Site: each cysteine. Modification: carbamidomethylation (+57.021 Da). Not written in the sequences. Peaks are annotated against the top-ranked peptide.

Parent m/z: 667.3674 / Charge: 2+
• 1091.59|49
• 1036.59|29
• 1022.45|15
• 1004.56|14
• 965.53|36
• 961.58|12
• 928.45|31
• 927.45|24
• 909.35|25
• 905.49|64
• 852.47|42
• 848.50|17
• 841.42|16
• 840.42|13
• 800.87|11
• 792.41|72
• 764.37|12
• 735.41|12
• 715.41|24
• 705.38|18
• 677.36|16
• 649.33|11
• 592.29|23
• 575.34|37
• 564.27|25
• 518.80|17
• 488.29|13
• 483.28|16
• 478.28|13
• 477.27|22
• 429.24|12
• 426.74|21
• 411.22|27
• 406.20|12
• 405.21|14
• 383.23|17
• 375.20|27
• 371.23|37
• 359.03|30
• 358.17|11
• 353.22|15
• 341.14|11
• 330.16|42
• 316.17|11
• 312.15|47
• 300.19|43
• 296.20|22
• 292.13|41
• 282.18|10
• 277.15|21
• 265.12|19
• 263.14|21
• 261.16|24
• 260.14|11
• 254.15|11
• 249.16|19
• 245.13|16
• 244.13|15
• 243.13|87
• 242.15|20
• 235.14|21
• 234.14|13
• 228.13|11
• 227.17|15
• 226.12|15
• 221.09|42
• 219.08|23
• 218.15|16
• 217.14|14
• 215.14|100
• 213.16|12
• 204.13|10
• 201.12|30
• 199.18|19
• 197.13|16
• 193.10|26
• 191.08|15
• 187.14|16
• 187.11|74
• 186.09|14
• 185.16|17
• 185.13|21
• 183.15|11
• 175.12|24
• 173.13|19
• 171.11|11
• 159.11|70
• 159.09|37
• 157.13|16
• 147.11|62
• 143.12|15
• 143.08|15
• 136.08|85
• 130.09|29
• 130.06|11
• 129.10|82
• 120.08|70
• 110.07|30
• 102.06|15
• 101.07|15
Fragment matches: 147.11 [y(1) +K], 218.15 [y(2) +A], 477.27 [y(5) +STA], 592.29 [y(6) +D], 705.38 [y(7) +L], 792.41 [y(8) +S], 905.49 [y(9) +L], 1004.56 [y(10) +V], 1091.59 [y(11) +S], 243.13 [b(2) +LE], 330.16 [b(3) +S], 429.24 [b(4) +V], 129.10 [y(1)-H2O], 130.09 [y(1)-NH3], 201.12 [y(2)-NH3], 312.15 [b(3)-H2O], 411.22 [b(4)-H2O], 215.14 [a(2)], 282.18 [internal-SVL-H2O], 300.19 [internal-SVL], 102.06 [immonium E]
Best match: LESVLSLDSTAAK (0.99)
Modifications: none; Calculated mass: 1332.7137 Da; Backbone bonds with an ion: 9 of 12; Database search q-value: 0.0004; Measured neutral mass: 1332.720 Da; Order not shown by the fragments: L1-E2, S9-A11

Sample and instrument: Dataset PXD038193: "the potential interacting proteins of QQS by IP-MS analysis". This one is from Arabidopsis thaliana. Sample conditions: material: anthers; time: flower stage 12-15; genotype: wild type; extract: anti-FLAG immunoprecipitation. Proteolytic enzyme: trypsin. The mass spectrometer used was LTQ, with HCD as the fragmentation method.